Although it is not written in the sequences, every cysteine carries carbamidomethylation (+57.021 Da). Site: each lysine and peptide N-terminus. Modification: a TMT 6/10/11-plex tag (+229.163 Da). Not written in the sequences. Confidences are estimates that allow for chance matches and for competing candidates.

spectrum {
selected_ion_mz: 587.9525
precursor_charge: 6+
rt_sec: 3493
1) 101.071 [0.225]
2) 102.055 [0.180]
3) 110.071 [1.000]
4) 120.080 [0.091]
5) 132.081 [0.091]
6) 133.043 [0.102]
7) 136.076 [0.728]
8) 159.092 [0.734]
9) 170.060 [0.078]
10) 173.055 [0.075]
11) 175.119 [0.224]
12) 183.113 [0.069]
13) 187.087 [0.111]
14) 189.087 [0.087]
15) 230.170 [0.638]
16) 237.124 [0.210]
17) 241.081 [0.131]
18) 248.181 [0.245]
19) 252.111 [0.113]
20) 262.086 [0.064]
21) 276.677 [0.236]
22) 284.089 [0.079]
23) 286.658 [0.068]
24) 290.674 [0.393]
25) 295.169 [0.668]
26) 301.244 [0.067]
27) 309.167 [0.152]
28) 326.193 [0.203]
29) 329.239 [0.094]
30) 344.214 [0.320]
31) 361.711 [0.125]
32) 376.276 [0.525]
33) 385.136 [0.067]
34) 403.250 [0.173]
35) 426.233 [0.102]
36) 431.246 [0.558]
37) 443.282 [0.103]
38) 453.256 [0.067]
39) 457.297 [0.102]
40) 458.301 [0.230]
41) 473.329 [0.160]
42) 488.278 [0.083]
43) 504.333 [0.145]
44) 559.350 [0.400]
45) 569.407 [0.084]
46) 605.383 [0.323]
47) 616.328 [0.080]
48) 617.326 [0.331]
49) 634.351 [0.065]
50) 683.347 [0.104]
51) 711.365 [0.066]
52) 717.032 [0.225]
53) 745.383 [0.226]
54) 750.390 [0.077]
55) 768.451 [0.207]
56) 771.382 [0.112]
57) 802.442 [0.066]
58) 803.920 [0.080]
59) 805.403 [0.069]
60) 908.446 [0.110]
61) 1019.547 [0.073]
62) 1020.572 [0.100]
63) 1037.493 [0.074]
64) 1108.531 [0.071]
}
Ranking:
#1 NSWQEGDTYTCVVM(+15.99)HEALHNHYTQK: 0.90
Modified residues: oxidation on M14
Formula: C147[13C]8H230N40[15N]2O48S2
Precursor error: +6.1 ppm
Intensity explained: 54%
Bond coverage: 11 of 24
Order taken from the database: E5-M14, H15-H19
Assigned peaks:
110.07	imm(H)
159.09	imm(W)
136.08	imm(Y)
230.17	tag ion
431.25	b(2)
376.28	y(1)
617.33	b(3)
605.38	y(3)
344.21	b(1)
745.38	b(4)
101.07	imm(Q)
768.45	y(4)
102.06	imm(E)
403.25	a(2)
504.33	y(2)
252.11	int(HN)
133.04	imm(C(cam))
803.92	y(11)++
173.06	int(GD)
1019.55	y(6)
453.26	y(5)++
262.09	int(TC)

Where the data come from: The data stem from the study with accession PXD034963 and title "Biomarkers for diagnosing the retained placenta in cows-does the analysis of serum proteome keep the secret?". organism=Bos taurus. Experimental condition: material: serum; time: 12-24 h after calving; mixed groups: retained placenta and physiologic puerperium samples plus pooled internal standard. The enzyme used for digestion was trypsin. Spectra from Q Exactive.